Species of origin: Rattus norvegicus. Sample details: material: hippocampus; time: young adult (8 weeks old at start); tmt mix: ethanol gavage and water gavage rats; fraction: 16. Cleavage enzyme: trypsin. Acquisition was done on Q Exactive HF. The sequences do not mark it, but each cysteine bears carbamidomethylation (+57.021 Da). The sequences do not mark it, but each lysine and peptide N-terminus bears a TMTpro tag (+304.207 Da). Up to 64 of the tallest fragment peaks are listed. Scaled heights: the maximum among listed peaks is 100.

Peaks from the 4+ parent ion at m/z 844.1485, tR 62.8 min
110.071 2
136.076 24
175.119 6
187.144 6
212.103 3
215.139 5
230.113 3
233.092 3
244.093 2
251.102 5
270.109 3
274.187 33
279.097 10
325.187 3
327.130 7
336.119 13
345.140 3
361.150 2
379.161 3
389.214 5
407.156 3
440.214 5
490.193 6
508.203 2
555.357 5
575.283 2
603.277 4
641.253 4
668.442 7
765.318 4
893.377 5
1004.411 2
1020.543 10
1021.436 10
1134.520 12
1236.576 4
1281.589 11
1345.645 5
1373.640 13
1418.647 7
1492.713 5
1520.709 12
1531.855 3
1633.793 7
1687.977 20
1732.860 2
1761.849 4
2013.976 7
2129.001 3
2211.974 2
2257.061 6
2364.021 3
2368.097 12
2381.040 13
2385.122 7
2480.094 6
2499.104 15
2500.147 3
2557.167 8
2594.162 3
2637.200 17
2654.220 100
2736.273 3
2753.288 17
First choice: YDGATIVPGDQGADYQHFIQQCTDDVR
Est. probability: 90%
Mods: only the fixed ones
Theoretical neutral mass: 3372.5642 Da
Error: +0.2 ppm
Bonds covered: 9 of 26
Protein's organism: Rattus norvegicus
Observed mass: 3372.565 Da
Marked peaks: y1 175.119; y2 274.187; y3 389.214; y6 765.318; y7 893.377; y8 1021.436; y9 1134.520; y10 1281.589; y11 1418.647; y8-NH3 1004.411; internal GAT-H2O 212.103; internal GAT 230.113; internal DGA 244.093; internal PGD 270.109; internal DGAT 345.140; internal DYQ 407.156; imm(H) 110.071; imm(Y) 136.076